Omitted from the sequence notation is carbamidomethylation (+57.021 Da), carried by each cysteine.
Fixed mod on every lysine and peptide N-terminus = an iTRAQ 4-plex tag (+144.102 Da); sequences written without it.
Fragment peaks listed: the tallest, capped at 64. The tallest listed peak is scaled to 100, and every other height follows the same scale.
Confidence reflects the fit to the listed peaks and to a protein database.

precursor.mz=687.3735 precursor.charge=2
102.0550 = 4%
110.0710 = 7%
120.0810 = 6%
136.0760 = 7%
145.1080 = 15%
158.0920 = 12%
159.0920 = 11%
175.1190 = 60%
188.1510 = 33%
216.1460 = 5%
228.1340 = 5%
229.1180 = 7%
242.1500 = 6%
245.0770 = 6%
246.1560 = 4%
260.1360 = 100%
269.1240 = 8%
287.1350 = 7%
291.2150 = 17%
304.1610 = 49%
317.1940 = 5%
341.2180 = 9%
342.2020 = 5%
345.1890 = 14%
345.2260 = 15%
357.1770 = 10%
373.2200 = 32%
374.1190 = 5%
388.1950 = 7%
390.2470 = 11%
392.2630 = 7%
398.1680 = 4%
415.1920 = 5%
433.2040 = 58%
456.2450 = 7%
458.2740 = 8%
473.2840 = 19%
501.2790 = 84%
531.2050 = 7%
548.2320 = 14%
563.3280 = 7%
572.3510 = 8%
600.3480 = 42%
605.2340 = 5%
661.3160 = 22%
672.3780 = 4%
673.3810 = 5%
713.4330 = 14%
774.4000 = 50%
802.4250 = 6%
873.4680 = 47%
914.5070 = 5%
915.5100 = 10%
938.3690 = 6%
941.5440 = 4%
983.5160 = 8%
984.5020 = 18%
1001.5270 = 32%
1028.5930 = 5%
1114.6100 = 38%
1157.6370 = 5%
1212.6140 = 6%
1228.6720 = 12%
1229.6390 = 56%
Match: DIQVLLDEER, probability 0.99
Modified residues: only the fixed ones; Formula: C56[13C]3H100N15[15N]O21; Theoretical neutral mass: 1372.7320 Da; Mass error: +0.3 ppm; Intensity explained: 73%; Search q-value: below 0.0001; Species: Mus musculus; Neutral mass: 1372.732 Da; Residues the ladder does not order: none
Interpreted peaks: 102.0550 [immonium E], 145.1080 [whole tag], 158.0920 [y1-NH3], 175.1190 [y1], 228.1340 [int. QV], 229.1180 [int. LD], 242.1500 [int. IQ], 245.0770 [int. DE], 260.1360 [b1], 287.1350 [y2-NH3], 304.1610 [y2], 341.2180 [int. IQV], 342.2020 [int. LLD], 345.2260 [a2], 373.2200 [b2], 374.1190 [int. DEE], 415.1920 [y3-H2O], 433.2040 [y3], 473.2840 [a3], 501.2790 [b3], 531.2050 [y4-NH3], 548.2320 [y4], 572.3510 [a4], 600.3480 [b4], 661.3160 [y5], 713.4330 [b5], 774.4000 [y6], 873.4680 [y7], 941.5440 [b7], 983.5160 [y8-H2O], 984.5020 [y8-NH3], 1001.5270 [y8], 1114.6100 [y9]

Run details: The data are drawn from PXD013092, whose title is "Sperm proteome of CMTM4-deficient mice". Sampled organism(s): Mus musculus. Sample conditions: material: sperm; itraq mix: Cmtm4 knockout and wild type. Proteins were subjected to digestion with trypsin. Instrument = Q Exactive.